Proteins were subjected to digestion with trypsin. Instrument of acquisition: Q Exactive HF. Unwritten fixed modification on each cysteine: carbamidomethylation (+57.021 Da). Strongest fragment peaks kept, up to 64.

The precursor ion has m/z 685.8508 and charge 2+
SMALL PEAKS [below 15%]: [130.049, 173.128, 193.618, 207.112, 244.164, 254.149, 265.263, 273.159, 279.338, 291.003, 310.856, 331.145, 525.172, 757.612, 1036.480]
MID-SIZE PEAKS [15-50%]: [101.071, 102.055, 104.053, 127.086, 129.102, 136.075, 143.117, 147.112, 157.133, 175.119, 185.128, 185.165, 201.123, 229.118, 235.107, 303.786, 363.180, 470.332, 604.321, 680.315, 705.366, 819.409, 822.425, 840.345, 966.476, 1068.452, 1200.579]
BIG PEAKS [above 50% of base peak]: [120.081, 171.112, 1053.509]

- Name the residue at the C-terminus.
  Arginine (R).

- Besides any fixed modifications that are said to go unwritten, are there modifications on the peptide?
  No, nothing to report.

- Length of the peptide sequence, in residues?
  The peptide is 12 residues long.

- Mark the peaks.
  101.07 = immonium Q, 104.05 = immonium M, 120.08 = immonium F, 143.12 = a2, 171.11 = b2, 175.12 = y1, 207.11 = int FS-CO, 235.11 = int FS, 363.18 = y3, 604.32 = y5, 705.37 = y6, 819.41 = y7, 966.48 = y8, 1036.48 = y9-NH3, 1053.51 = y9, 1200.58 = y10

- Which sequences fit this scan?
  #1 VAFSFNTLQGMR: confident

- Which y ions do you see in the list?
  y1, y3, y5, y6, y7, y8, y9 and y10.